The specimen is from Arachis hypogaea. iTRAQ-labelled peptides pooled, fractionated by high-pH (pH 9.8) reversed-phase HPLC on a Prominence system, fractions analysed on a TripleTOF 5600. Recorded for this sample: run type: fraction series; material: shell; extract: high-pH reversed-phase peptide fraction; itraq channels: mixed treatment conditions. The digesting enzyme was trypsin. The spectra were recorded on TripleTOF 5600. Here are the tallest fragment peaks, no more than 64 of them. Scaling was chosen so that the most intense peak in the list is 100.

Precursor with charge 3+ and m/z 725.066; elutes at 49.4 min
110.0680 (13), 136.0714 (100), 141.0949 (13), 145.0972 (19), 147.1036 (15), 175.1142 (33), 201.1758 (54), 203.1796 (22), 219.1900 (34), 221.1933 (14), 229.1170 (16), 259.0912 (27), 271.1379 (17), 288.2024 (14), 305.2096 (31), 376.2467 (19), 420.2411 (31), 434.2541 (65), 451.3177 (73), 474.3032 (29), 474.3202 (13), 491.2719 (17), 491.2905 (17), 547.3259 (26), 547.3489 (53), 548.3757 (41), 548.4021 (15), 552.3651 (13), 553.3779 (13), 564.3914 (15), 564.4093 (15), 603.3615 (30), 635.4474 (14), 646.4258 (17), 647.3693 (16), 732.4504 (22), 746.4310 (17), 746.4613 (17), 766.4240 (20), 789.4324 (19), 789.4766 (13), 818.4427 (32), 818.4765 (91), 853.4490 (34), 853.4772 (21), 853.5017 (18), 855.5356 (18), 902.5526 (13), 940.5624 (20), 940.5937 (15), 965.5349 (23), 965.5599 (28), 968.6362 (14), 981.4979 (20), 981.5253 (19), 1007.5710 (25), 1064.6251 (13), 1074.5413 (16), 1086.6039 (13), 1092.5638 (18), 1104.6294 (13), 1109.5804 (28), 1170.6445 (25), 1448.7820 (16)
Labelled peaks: 288.2024 (y2 +LR), 474.3032 (y4 +SV), 766.4240 (y6 +YE), 853.4490 (y7 +S), 981.4979 (y8 +Q), 1109.5804 (y9 +Q), 434.2541 (b1 +[iTRAQ8plex]-E), 547.3489 (b2 +I), 818.4427 (b5 +VGD), 965.5349 (b6 +F)
Peptide: [iTRAQ8plex]-EIVGDFVQQSYESVLR
Confidence: very strong, 99%
Other contenders: nothing close
Modifications: an iTRAQ 8-plex tag on the N-terminus; Formula: C90[13C]7H153N24[15N]O31; Share of listed intensity explained: 20%; Bond coverage: 10 of 15; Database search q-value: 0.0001; Precursor neutral mass: 2172.176 Da; Order taken from the database: V3-D5, Y11-E12, S13-V14, L15-R16